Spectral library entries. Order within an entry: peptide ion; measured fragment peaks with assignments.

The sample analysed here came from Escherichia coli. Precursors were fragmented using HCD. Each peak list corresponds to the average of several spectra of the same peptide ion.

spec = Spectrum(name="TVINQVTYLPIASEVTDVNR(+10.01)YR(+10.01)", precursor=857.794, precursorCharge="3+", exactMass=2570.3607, MZ=[90.095, 91.054, 101.071, 110.071, 120.081, 128.107, 129.102, 132.076, 136.075, 137.116, 159.091, 167.081, 173.128, 175.118, 183.112, 183.149, 185.092, 185.127, 197.128, 200.139, 201.123, 211.107, 213.086, 226.081, 227.102, 237.123, 243.108, 245.160, 249.159, 252.179, 265.117, 282.180, 311.170, 339.165, 342.176, 346.175, 348.190, 356.192, 357.121, 408.186, 425.213, 447.186, 504.157, 561.302, 626.348, 665.334, 709.387, 727.410, 761.394, 769.902, 770.403, 826.945, 908.477, 925.461, 959.000, 1008.535, 1024.530, 1056.516, 1129.583, 1155.583, 1240.603, 1311.639, 1521.778, 1539.796], i=[13, 6, 27, 18, 26, 9, 14, 14, 57, 14, 10, 7, 100, 8, 17, 36, 8, 26, 7, 11, 64, 7, 6, 15, 6, 31, 34, 6, 6, 11, 22, 15, 10, 8, 10, 15, 8, 15, 9, 10, 9, 15, 12, 7, 9, 7, 12, 33, 8, 7, 61, 17, 13, 8, 33, 16, 6, 10, 7, 8, 9, 11, 14, 9], annotation=["", "", "immonium Q", "", "", "", "", "", "immonium Y", "", "", "", "a_2", "", "b_2-H2O", "", "", "y_1", "", "", "b_2", "", "", "", "", "int. TY-CO", "int. NQ", "", "", "", "int. TY", "int. PIA", "", "", "int. NQV", "", "y_2", "int. INQ", "", "", "", "", "", "", "", "y_11²⁺", "", "y_5", "y_13-H2O²⁺", "", "y_13²⁺", "y_14²⁺", "y_15²⁺", "", "y_16²⁺", "y_17²⁺", "", "", "", "", "", "", "y_13-H2O", "y_13"])
Reliability: 0.99

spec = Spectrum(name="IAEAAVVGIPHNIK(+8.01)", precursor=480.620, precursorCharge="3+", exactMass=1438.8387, MZ=[90.095, 91.055, 101.071, 102.055, 103.054, 104.053, 110.072, 115.087, 120.081, 129.102, 130.065, 132.081, 136.076, 137.104, 137.117, 141.102, 143.082, 143.118, 155.081, 155.127, 157.134, 159.077, 159.092, 166.061, 167.093, 169.097, 169.133, 171.150, 173.092, 175.119, 177.102, 183.113, 185.128, 191.081, 197.129, 200.139, 205.097, 207.124, 213.087, 226.118, 235.119, 242.150, 247.652, 252.109, 254.114, 256.165, 268.211, 273.128, 315.165, 343.161, 349.162, 365.228, 382.254, 393.188, 434.251, 458.199, 463.251, 519.313, 571.283, 616.366, 647.348, 689.356, 786.472, 885.541], i=[23, 6, 5, 16, 4, 5, 32, 7, 100, 20, 6, 4, 24, 10, 22, 4, 7, 16, 8, 13, 19, 4, 14, 7, 10, 5, 7, 5, 17, 17, 12, 4, 20, 4, 8, 9, 13, 5, 6, 7, 46, 8, 4, 8, 6, 6, 7, 5, 4, 8, 23, 5, 18, 6, 4, 28, 5, 9, 7, 34, 5, 5, 6, 5], annotation=["", "", "", "immonium E", "", "", "immonium H", "", "", "", "", "", "", "", "y_1-H2O", "", "", "", "", "y_1", "a_2", "", "", "", "", "", "", "", "", "", "", "", "b_2", "", "", "", "", "", "", "", "", "int. AAV", "", "", "", "int. VVG", "y_2", "", "", "int. AEAA", "int. PHN", "y_6²⁺", "y_3", "", "", "", "", "y_4", "", "y_5", "", "", "y_7", "y_8"])
Reliability: 0.99

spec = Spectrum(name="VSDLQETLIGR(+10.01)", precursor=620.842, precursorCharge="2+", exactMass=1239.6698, MZ=[90.095, 91.054, 101.071, 102.055, 103.054, 104.053, 110.071, 119.049, 120.081, 127.086, 129.102, 130.086, 136.075, 137.103, 137.116, 143.117, 147.112, 149.074, 155.081, 155.126, 157.133, 159.091, 159.112, 167.092, 167.103, 169.097, 169.133, 171.112, 173.092, 175.118, 183.112, 185.127, 187.107, 193.097, 197.128, 201.086, 201.123, 203.066, 209.092, 215.138, 219.148, 226.118, 226.163, 229.117, 234.132, 242.149, 247.144, 261.155, 284.123, 302.134, 316.149, 355.231, 468.316, 569.363, 611.297, 680.395, 698.405, 766.406, 780.459, 809.438, 811.371, 826.464, 939.544, 1054.573], i=[35, 18, 18, 21, 8, 20, 68, 9, 70, 9, 53, 8, 100, 8, 35, 12, 8, 15, 13, 8, 7, 12, 10, 11, 8, 10, 7, 12, 15, 10, 9, 32, 9, 20, 10, 13, 23, 7, 7, 9, 10, 14, 7, 9, 8, 26, 7, 12, 18, 15, 8, 10, 7, 22, 7, 7, 23, 14, 11, 9, 7, 18, 11, 8], annotation=["", "", "immonium Q", "immonium E", "", "", "", "", "", "", "", "", "", "", "", "", "", "", "", "", "", "", "a_2", "", "", "b_2-H2O", "", "", "", "", "", "y_1", "b_2", "", "", "", "", "", "", "", "", "", "", "", "", "y_2", "", "", "b_3-H2O", "b_3", "int. SDL", "y_3", "y_4", "y_5", "", "y_6-H2O", "y_6", "", "", "y_7-NH3", "", "y_7", "y_8", "y_9"])
Reliability: 0.99